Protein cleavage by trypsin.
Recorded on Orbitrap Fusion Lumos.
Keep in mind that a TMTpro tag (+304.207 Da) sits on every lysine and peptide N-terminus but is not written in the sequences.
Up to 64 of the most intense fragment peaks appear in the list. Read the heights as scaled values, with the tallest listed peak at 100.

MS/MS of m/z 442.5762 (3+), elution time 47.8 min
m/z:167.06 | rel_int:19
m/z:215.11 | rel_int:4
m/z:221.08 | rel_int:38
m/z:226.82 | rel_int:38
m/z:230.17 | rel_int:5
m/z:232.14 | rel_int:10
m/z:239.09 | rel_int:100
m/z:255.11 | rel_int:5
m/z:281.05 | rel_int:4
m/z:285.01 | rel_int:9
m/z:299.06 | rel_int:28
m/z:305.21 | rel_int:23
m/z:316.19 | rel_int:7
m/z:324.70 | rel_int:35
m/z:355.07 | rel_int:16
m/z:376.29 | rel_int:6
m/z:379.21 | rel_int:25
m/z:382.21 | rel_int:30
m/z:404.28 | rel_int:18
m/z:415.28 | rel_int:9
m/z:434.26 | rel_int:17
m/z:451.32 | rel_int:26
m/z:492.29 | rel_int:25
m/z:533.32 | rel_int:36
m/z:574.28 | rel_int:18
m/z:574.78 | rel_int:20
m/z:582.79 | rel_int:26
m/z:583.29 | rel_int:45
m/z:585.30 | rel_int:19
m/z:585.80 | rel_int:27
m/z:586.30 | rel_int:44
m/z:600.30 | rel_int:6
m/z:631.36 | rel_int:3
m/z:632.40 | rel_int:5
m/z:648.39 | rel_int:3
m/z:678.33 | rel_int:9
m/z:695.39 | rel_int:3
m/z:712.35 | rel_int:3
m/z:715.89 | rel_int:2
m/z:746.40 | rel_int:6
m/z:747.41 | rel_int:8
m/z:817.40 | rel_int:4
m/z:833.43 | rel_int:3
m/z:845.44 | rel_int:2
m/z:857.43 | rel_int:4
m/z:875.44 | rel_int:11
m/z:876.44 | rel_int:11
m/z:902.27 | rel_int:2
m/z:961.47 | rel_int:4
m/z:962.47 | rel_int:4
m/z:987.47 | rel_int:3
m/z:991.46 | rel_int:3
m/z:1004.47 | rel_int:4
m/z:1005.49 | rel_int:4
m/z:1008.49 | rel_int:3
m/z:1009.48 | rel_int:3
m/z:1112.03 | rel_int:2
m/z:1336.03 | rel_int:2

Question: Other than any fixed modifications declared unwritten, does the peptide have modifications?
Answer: None to report.

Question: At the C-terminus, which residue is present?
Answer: The residue is arginine (R).

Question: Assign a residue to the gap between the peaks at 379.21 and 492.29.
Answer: The match is leucine or isoleucine (L/I): gap 113.08, residue mass 113.08.

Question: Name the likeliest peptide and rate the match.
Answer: EEDRLFGR (prob. 0.99)

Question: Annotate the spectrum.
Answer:
ion	m/z
y2	232.14
y3	379.21
y4	492.29
y5	648.39
y5++	324.70
y6++	382.21
b1	434.26
b3	678.33
y2-NH3	215.11
y5-NH3	631.36
y5-NH3++	316.19
y6-NH3	746.40
y7-NH3	875.44
b4-NH3	817.40
cleaved tag	305.21
y7-NH3 M+1	876.44

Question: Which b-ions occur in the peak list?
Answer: b1 and b3.

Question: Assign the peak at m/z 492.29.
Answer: Assignment for m/z 492.29: y4, i.e. the last 4 residues (LFGR), charge 1+.